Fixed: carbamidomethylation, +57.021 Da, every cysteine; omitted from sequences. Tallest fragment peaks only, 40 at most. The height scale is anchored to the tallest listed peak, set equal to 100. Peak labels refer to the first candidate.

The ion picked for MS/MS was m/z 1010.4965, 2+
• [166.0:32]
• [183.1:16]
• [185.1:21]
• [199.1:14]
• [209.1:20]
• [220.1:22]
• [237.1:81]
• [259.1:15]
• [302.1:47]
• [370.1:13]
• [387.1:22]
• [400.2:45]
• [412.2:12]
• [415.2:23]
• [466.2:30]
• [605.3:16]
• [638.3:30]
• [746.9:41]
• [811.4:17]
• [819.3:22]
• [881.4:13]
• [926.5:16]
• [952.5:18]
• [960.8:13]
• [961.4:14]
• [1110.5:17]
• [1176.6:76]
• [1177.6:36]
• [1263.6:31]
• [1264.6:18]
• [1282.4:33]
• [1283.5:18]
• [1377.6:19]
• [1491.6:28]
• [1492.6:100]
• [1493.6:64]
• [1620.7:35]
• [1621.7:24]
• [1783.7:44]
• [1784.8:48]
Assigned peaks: 185.1 y1 +R(+10.01) | 605.3 y5 | 819.3 y7 +TI | 1176.6 y10 +PFL | 1263.6 y11 +S | 1377.6 y12 +N | 1491.6 y13 +N | 746.9 y13++ | 1620.7 y14 +E | 1783.7 y15 +Y | 961.4 y16++ +H | 237.1 b2 +VH | 400.2 b3 +Y | 220.1 b2-NH3 | 209.1 a2 | 1177.6 y10 13C | 1264.6 y11 13C | 1621.7 y14 13C | 1784.8 y15 13C
Best match: VHYENNSPFLTITSMTR(+10.01) (confidence 0.99)
Mods: a heavy SILAC label on R17; Molecular formula: C82[13C]6H136N20[15N]4O28S; Calculated monoisotopic mass: 2018.9759 Da; Cleavages seen: 10 of 16; Source protein: Dolichyl-diphosphooligosaccharide--protein glycosyltransferase subunit 1 (RPN1, P04843); Protein positions: 216-232; Species: Homo sapiens

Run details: The sample was prepared from Homo sapiens. The instrument was Orbitrap Fusion. Fragment m/z values are accurate only to about 0.5.